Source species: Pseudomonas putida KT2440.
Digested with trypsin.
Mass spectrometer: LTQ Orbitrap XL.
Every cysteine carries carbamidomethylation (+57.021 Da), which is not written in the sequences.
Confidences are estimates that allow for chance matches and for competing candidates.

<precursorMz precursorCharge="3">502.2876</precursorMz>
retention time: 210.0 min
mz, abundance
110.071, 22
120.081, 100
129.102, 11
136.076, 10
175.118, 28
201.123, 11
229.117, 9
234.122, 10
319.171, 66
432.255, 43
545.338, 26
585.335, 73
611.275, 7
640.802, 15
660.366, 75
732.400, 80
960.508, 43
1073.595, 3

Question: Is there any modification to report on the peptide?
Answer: No.

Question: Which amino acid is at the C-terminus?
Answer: R, arginine.

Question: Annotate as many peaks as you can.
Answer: y_1 = 175.118 | y_3 = 319.171 | y_4 = 432.255 | y_5 = 545.338 | y_6 = 660.366 | b_5 = 585.335 | b_6 = 732.400 | b_8 = 960.508 | b_9 = 1073.595 | internal VT = 201.123 | internal ID = 229.117 | F immonium = 120.081

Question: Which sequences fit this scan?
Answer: RLVTDFIDLLGSR
Conf.: 99%

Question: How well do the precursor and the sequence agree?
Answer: m/z calculated: 502.2876. Resulting error: 0.0 ppm.